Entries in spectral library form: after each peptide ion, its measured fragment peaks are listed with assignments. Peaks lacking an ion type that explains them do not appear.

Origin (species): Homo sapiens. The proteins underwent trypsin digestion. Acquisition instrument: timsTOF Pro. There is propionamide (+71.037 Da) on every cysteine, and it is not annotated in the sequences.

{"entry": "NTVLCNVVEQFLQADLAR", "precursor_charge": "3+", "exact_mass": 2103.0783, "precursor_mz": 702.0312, "data": [[315.166,66,"b3"],[359.244,108,"y3"],[388.166,104,"int CNV"],[402.180,52,"int LCN"],[410.233,78,"b4-H2O"],[428.249,42,"b4"],[474.267,148,"y4"],[487.236,41,"int CNVV"],[522.284,112,"y9-H2O++"],[545.307,562,"y5"],[602.291,83,"b5"],[645.348,49,"y11++"],[656.343,120,"y6-NH3"],[673.365,999,"y6"],[699.313,53,"b6-NH3"],[716.338,49,"b6"],[786.446,792,"y7"],[798.375,127,"b7-NH3"],[815.407,198,"b7"],[896.456,41,"b8-H2O"],[897.445,56,"b8-NH3"],[914.475,154,"b8"],[933.514,179,"y8"],[1061.571,212,"y9"],[1190.612,352,"y10"],[1318.651,46,"b11"]]}
Assignment confidence: 0.99

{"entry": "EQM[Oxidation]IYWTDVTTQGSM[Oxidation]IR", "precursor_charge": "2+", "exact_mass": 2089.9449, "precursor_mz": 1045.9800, "data": [[387.135,221,"b3-H2O"],[405.146,122,"b3"],[424.187,45,"int M[Oxidation]IY"],[500.220,217,"b4-H2O"],[518.233,157,"b4"],[522.275,32,"y4"],[579.292,217,"y5"],[663.284,215,"b5-H2O"],[664.262,38,"b5-NH3"],[681.293,191,"b5"],[707.343,44,"y6"],[803.368,25,"b6-CH4SO"],[808.397,133,"y7"],[839.376,43,"a6"],[849.364,76,"b6-H2O"],[867.368,125,"b6"],[909.439,86,"y8"],[917.440,30,"y15++"],[1008.512,89,"y9"],[1083.438,26,"b8"],[1123.542,104,"y10"],[1164.504,23,"b9-H2O"],[1224.588,208,"y11"],[1410.675,80,"y12"],[1573.727,110,"y13"],[2090.955,999,"precursor"]]}
Assignment confidence: 0.99